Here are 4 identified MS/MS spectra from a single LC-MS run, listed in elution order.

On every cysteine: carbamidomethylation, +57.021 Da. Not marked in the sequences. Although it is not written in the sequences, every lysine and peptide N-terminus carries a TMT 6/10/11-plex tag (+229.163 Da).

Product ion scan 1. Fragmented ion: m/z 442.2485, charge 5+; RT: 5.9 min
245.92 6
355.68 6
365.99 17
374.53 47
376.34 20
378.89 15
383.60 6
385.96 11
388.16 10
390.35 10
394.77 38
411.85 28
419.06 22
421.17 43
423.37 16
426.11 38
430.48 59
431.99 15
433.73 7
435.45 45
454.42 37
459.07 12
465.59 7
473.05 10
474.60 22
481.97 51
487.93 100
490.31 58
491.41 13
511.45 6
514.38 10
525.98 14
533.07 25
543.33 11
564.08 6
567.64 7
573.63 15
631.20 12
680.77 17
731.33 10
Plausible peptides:
* RELHGQNPVVTPCNK (probable, 95%)
PTMs: only the fixed ones
Calculated mass: 2206.2047 Da
Share of listed intensity explained: 40%
Bonds covered: 8 of 14
Observed mass: 2206.206 Da
Order taken from the database: R1-G5, Q6-N7, P12-C13
Interpreted peaks: 245.92 -> y2++; 355.68 -> b7+++; 376.34 -> y1; 388.16 -> b8+++; 411.85 -> b5++; 421.17 -> b9+++; 487.93 -> b11+++; 490.31 -> y2; 491.41 -> y2 iso1; 533.07 -> b7++; 573.63 -> b13+++; 631.20 -> b9++; 680.77 -> b10++; 731.33 -> b11++

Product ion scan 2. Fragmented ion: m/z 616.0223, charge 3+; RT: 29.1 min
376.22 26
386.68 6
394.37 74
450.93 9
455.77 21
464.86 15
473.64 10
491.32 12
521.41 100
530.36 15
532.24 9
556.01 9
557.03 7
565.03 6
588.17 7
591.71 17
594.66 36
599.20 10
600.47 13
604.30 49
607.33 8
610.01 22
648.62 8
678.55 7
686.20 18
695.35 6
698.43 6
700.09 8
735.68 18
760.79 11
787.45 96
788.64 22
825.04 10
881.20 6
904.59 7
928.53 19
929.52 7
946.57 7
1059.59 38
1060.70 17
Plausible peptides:
* ALINMSSLPAQDK (probable, 90%)
PTMs: only the fixed ones
Calculated mass: 1845.0436 Da
Share of listed intensity explained: 62%
Bonds covered: 4 of 12
Observed mass: 1845.045 Da
Order taken from the database: A1-S7, P9-Q11
Interpreted peaks: 376.22 -> y1; 394.37 -> y5++; 450.93 -> y6++; 464.86 -> b7-H2O++; 473.64 -> b7++; 491.32 -> y2; 521.41 -> b8-H2O++; 530.36 -> b8++; 610.01 -> precursor-H2O+++; 678.55 -> b11++; 787.45 -> y5; 788.64 -> y5 iso1; 928.53 -> b7-H2O; 946.57 -> b7; 1059.59 -> b8; 1060.70 -> b8 iso1

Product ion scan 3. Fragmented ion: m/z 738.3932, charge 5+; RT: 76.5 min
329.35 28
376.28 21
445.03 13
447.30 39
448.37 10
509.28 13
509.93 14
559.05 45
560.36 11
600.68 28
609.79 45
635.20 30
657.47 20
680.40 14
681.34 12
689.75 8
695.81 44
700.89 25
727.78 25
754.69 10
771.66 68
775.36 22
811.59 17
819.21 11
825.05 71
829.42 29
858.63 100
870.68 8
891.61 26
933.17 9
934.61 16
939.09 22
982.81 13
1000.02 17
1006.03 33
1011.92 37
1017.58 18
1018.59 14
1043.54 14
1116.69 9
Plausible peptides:
* LVGEFLEVTCINPTFICDHPQIMSPLAK (probable, 90%)
PTMs: only the fixed ones
Calculated mass: 3686.9280 Da
Share of listed intensity explained: 30%
Bonds covered: 7 of 27
Observed mass: 3686.930 Da
Order taken from the database: L1-F5, L6-E7, V8-N12, P13-S24
Interpreted peaks: 329.35 -> y4++; 376.28 -> y1; 447.30 -> y2; 448.37 -> y2 iso1; 559.05 -> y8++ or b8++; 560.36 -> y3; 657.47 -> y4; 695.81 -> y16+++; 775.36 -> b5; 934.61 -> y14-H2O++ or y22+++; 1017.58 -> b7; 1018.59 -> b7 iso1; 1116.69 -> y8 or b8

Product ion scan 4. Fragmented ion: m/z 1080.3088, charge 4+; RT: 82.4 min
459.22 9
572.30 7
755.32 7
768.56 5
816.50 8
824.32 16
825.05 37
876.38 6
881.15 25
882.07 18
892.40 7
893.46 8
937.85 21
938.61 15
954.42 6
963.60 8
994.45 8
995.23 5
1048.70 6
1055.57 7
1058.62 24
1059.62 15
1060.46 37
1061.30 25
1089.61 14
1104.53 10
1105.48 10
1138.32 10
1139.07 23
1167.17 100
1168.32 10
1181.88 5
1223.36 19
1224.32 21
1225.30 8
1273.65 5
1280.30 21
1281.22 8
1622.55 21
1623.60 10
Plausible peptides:
* QAFQGDSIPVFDLLILGVGPDGHTCSLFPDHPLLQER (probable, 90%)
PTMs: only the fixed ones
Calculated mass: 4317.2095 Da
Share of listed intensity explained: 32%
Bonds covered: 10 of 36
Observed mass: 4317.206 Da
Order taken from the database: Q1-D6, I8-L14, L16-G17, V18-G19, P20-D21, G22-F28, P29-D30, P32-R37
Interpreted peaks: 755.32 -> y6; 876.38 -> b6; 881.15 -> b14++; 892.40 -> y7; 937.85 -> b15++; 954.42 -> y16++; 963.60 -> b7; 1048.70 -> a8; 1058.62 -> b8-H2O; 1059.62 -> b8-H2O iso1; 1060.46 -> y18++; 1104.53 -> y9; 1138.32 -> y20++; 1223.36 -> y22++

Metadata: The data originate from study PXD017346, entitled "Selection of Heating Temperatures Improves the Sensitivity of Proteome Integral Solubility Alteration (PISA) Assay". The sample comes from Homo sapiens. The study evaluates how the choice of heating temperatures affects the sensitivity of the proteome integral solubility alteration (PISA) thermal shift assay. Human cell line lysate was treated with a ligand (here 10 mM NAD) or control, heated at selected temperatures (52 and 54 °C), and the soluble fractions were compared by TMT-based quantitative proteomics. Sample conditions: material: cell line lysate. Cleaved with trypsin. Fragmentation: CID; instrument: Orbitrap Fusion. Fragment m/z values are accurate only to about 0.5.